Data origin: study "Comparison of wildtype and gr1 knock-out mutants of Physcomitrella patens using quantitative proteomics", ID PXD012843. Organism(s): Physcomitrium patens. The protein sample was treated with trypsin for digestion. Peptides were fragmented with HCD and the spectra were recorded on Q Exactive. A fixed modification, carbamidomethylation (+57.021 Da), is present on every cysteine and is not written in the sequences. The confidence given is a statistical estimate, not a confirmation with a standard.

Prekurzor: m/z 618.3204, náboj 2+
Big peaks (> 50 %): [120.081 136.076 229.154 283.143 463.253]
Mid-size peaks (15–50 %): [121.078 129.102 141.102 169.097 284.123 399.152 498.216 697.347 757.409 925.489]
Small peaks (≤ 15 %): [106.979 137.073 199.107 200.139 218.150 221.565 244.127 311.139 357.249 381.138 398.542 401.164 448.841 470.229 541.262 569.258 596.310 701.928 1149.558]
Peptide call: FYPADDVAKPL
Confidence in the match: moderate, 70%
Competing matches: none found
Ions assigned: 120.081 F immonium | 136.076 Y immonium | 141.102 internal PA-CO | 169.097 internal PA | 200.139 internal AK | 229.154 y2 | 283.143 a2 | 284.123 internal PAD | 311.139 b2 | 357.249 y3 | 399.152 internal PADD | 401.164 internal ADDV | 463.253 y9^2 | 498.216 internal PADDV | 569.258 internal PADDVA | 757.409 y7 | 925.489 y9